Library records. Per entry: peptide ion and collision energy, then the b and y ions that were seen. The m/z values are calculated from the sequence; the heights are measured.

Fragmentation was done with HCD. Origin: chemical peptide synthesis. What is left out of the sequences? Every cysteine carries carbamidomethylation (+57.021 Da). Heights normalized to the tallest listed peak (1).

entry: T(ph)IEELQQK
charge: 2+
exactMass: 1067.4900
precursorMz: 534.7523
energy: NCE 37
mz: [147.113, 275.171, 295.105, 403.230, 516.314, 645.357, 774.399, 887.483]
rel_int: [0.11, 0.29, 0.01, 0.16, 0.31, 0.46, 1.00, 0.29]
label: ["y(1)", "y(2)", "b(2)", "y(3)", "y(4)", "y(5)", "y(6)", "y(7)"]

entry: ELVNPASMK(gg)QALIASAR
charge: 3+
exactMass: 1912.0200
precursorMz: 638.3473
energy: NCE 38
mz: [175.119, 243.134, 246.156, 333.188, 342.202, 404.225, 517.309, 536.317, 601.837, 624.335, 630.393, 645.353, 701.430, 729.398, 829.489, 1071.627, 1202.667, 1289.699, 1360.737, 1457.789]
rel_int: [0.46, 0.78, 0.08, 0.24, 0.11, 0.89, 1.00, 0.07, 0.04, 0.04, 0.70, 0.06, 0.93, 0.34, 0.86, 0.30, 0.12, 0.40, 0.10, 0.05]
label: ["y(1)", "b(2)", "y(2)", "y(3)", "b(3)", "y(4)", "y(5)", "y(9)^2", "y(10)^2", "b(6)", "y(6)", "y(11)^2", "y(7)", "y(13)^2", "y(8)", "y(9)", "y(10)", "y(11)", "y(12)", "y(13)"]

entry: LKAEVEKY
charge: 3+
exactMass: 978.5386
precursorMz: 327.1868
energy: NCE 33
mz: [182.081, 242.186, 310.176, 313.223, 433.735, 439.219, 442.266, 538.287, 667.330, 738.367]
rel_int: [0.51, 0.28, 1.00, 0.21, 0.08, 0.31, 0.15, 0.10, 0.08, 0.10]
label: ["y(1)", "b(2)", "y(2)", "b(3)", "y(7)^2", "y(3)", "b(4)", "y(4)", "y(5)", "y(6)"]

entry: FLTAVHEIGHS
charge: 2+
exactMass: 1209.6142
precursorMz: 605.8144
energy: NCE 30
mz: [106.050, 243.109, 261.160, 300.130, 340.162, 362.207, 389.696, 413.214, 425.214, 433.245, 456.253, 475.738, 532.280, 542.257, 553.293, 669.372, 679.316, 778.384, 798.414, 849.421, 911.499, 950.469, 968.520]
rel_int: [0.18, 0.14, 0.54, 0.06, 0.15, 0.19, 0.10, 0.18, 0.21, 0.14, 0.07, 0.86, 0.30, 0.25, 0.33, 0.07, 0.73, 0.32, 0.27, 0.41, 0.13, 1.00, 0.22]
label: ["y(1)", "y(2)", "b(2)", "y(3)", "y(6)^2", "b(3)", "y(7)^2", "y(4)", "y(8)^2", "b(4)", "b(8)^2", "y(9)^2", "y(10)^2", "y(5)", "b(10)^2", "b(6)", "y(6)", "y(7)", "b(7)", "y(8)", "b(8)", "y(9)", "b(9)"]